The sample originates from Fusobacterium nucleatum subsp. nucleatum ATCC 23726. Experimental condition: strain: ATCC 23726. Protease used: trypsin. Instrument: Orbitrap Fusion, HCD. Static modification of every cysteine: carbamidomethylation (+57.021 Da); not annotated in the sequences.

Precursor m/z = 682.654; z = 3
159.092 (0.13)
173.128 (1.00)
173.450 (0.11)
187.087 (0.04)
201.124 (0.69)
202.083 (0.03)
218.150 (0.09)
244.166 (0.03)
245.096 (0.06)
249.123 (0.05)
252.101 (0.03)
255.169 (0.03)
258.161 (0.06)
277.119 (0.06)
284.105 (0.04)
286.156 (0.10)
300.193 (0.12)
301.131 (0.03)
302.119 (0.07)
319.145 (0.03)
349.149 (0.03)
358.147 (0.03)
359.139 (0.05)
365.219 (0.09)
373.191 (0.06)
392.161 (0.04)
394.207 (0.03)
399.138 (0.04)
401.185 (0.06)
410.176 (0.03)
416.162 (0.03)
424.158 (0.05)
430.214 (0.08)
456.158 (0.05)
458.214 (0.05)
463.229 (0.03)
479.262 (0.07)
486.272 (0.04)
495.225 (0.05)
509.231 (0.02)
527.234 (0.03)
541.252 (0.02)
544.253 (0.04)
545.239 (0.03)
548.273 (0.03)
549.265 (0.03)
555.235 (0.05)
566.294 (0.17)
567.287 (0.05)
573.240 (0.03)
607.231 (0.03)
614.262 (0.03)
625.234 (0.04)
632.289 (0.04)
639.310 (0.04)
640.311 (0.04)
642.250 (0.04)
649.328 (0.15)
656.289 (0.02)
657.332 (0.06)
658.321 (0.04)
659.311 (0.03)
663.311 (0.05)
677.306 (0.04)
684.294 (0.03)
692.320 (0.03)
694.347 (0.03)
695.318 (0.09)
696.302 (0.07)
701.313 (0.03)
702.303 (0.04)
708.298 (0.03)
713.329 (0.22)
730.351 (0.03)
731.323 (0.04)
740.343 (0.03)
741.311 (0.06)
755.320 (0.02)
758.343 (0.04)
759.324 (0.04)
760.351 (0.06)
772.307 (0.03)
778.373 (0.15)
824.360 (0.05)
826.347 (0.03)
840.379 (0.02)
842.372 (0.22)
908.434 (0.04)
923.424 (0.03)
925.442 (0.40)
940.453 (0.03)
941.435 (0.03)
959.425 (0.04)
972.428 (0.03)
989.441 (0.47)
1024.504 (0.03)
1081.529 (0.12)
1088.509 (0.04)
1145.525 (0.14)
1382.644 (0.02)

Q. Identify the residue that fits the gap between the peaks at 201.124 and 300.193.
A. The observed gap, 99.069, agrees with the residue mass of valine (V), 99.068.

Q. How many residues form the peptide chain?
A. Residue count: 18.

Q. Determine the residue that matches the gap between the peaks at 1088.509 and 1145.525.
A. Gap: 57.016 | Match: glycine (G) | Residue mass: 57.021

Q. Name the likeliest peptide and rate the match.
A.
- TVVWNGPM(+15.99)GVFEM(+15.99)SNFAK	0.99

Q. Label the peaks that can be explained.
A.
immonium W 159.092
a2 173.128
b2 201.124
internal SN 202.083
y2 218.150
internal PM(+15.99) 245.096
internal FE-CO 249.123
internal VW-CO 258.161
internal FE 277.119
internal VW 286.156
b3 300.193
internal WN 301.131
internal GPM(+15.99) 302.119
internal SNF 349.149
internal GPM(+15.99)G 359.139
y3 365.219
internal PM(+15.99)GV 401.185
internal NGPM(+15.99) 416.162
internal FEM(+15.99) 424.158
y4 479.262
b4 486.272
y8²⁺ 495.225
y5-NH3 549.265
y5 566.294
b6-NH3 640.311
y6-CH4SO 649.328
b6 657.332
y12-CH4SO²⁺ 663.311
y12²⁺ 695.318
y6-NH3 696.302
y6 713.329
y7-CH4SO 778.373
y7-H2O 824.360
y7 842.372
y16²⁺ 923.424
y8-CH4SO 925.442
y8 989.441
y9-CH4SO 1024.504
y10-CH4SO 1081.529
y9 1088.509
y10 1145.525
y13-CH4SO 1382.644

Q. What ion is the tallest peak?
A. Peak m/z 173.128 -> a2: the first 2 residues (TV), charge 1+, minus CO.